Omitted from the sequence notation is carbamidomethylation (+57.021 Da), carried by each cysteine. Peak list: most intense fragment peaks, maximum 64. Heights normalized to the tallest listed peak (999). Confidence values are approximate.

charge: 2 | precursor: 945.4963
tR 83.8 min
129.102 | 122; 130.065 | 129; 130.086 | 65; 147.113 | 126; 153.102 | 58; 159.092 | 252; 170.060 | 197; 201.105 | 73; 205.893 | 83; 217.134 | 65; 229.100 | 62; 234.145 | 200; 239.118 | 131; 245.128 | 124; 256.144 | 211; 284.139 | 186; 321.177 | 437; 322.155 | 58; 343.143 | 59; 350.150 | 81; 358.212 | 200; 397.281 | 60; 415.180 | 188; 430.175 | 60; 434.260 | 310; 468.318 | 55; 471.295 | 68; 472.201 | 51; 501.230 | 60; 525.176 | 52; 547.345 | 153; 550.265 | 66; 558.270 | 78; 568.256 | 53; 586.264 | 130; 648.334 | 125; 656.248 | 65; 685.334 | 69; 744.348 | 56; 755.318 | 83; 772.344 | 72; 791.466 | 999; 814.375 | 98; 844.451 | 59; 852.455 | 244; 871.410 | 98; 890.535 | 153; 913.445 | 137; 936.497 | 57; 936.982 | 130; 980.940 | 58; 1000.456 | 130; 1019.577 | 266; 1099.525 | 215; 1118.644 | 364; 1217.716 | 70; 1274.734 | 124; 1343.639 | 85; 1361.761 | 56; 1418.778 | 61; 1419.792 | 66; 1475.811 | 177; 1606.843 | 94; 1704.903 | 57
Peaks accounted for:
  791.47 y7
  321.18 y3
  1118.64 y10
  434.26 y4
  1019.58 y9
  159.09 W immonium
  852.46 y17++
  1099.53 b11
  256.14 a2
  234.15 y2
  358.21 internal PFL
  415.18 b3
  284.14 b2
  1475.81 y15
  890.54 y8
  547.35 y5
  1000.46 b10
  936.98 p-NH3++
  147.11 y1
  1274.73 y12
  245.13 internal PF
  129.10 y1-H2O
  871.41 b9
  1606.84 y16
  1343.64 b13
  201.11 internal PM-CO
  772.34 b8
  1217.72 y11
  471.30 internal PFLL
  1419.79 y14 13C
  130.09 y1-NH3
  217.13 internal PF-CO
  229.10 internal PM
  1418.78 y14
  430.18 internal PMGGS
  343.14 internal PMGG
  936.50 p-H2O++
  1361.76 y13
  744.35 a8
  472.20 b4
Shortlist: {"WPMGGSGVVEVPFLLSSK": "very strong"}
Mods: none; Share of listed intensity explained: 76%; Bonds covered: 16 of 17; Source protein: Astacin-like metalloendopeptidase (ASTL, Q6HA08); Order not shown by the fragments: P12-F13

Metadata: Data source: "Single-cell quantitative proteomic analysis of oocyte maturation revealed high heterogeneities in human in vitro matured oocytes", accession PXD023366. The analysed material came from Homo sapiens. Experimental condition: material: oocyte (single cell); time: metaphase II; treatment: in vitro maturation. Proteins were cut into peptides with trypsin. Peptides were fragmented with HCD and the spectra were recorded on Q Exactive HF.